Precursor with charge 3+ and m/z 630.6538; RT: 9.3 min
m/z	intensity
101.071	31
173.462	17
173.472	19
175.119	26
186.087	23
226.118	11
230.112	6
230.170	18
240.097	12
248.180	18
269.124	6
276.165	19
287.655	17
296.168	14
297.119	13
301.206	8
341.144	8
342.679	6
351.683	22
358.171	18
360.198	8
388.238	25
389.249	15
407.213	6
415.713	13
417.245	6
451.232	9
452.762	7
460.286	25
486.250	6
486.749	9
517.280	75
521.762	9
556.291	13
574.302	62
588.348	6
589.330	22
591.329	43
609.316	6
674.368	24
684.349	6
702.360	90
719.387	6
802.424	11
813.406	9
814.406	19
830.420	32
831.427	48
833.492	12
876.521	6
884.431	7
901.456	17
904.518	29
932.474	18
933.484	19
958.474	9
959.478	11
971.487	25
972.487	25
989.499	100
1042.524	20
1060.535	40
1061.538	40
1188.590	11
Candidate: [+229.1629]-ASEGQQAGTQNEALTR, 99%
Monoisotopic mass: 1888.9442 Da
Matched intensity: 75%
Bond coverage: 14 of 15
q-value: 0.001
Species: Chaetomium thermophilum
Neutral mass: 1888.940 Da
Residues the ladder does not order: Q10-N11
Fragment ions: 101.07 (Imm-Q), 175.12 (y1), 186.09 (int. GQ), 230.11 (int. TQ), 230.17 (cleaved tag), 276.17 (y2), 301.21 (b1), 358.17 (int. QAGT), 388.24 (b2), 389.25 (y3), 407.21 (y7-H2O++), 460.29 (y4), 486.25 (y9-H2O++), 517.28 (b3), 521.76 (y10-H2O++), 556.29 (b4-H2O), 574.30 (b4), 589.33 (y5), 674.37 (a5), 684.35 (b5-H2O), 702.36 (b5), 802.42 (a6), 814.41 (y7-NH3), 830.42 (b6), 831.43 (y7), 884.43 (b7-NH3), 901.46 (b7), 932.47 (y8), 933.48 (y8 iso1), 958.47 (b8), 959.48 (b8 iso1), 971.49 (y9-H2O), 972.49 (y9-H2O iso1), 989.50 (y9), 1042.52 (y10-H2O), 1060.54 (y10), 1061.54 (y10 iso1), 1188.59 (y11)

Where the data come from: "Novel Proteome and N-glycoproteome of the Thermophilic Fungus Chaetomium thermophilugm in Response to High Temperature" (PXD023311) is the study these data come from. The sample was prepared from Thermochaetoides thermophila. Recorded for this sample: strain: CGMCC 3.17990; material: mycelium; medium: CCM medium; time: 3 days growth; temperature: 30, 50 and 55 °C mixed in one TMT set; fraction: 1. Digestion was done with trypsin. Instrument: Q Exactive Plus (fragmentation by HCD).